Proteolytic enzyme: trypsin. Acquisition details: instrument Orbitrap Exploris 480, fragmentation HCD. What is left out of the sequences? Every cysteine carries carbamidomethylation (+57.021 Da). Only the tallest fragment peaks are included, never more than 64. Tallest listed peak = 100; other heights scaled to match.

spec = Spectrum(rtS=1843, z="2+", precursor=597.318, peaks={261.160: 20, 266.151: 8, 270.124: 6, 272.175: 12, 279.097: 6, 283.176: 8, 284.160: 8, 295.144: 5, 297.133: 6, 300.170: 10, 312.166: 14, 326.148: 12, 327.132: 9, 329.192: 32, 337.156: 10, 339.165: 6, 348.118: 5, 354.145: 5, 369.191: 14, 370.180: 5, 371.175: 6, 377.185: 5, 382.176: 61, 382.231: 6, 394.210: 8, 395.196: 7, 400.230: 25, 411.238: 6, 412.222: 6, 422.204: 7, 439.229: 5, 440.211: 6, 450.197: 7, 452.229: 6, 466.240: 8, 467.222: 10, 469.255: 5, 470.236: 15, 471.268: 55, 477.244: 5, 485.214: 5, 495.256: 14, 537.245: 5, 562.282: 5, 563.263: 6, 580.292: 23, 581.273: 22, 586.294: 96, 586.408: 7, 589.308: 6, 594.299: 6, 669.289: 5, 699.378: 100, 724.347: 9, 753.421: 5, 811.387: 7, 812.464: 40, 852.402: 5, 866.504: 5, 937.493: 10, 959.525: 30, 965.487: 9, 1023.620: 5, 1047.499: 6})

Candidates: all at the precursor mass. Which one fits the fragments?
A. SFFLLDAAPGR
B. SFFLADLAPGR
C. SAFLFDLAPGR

A, sequence SFFLLDAAPGR.

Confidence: confident, 99%
Annotation: FL internal at 261.160, FF internal at 295.144, y3-NH3 at 312.166, y3 at 329.192, b3 at 382.176, y4 at 400.230, y5 at 471.268, b4-H2O at 477.244, b4 at 495.256, y6 at 586.294, y7 at 699.378, y8 at 812.464, y9 at 959.525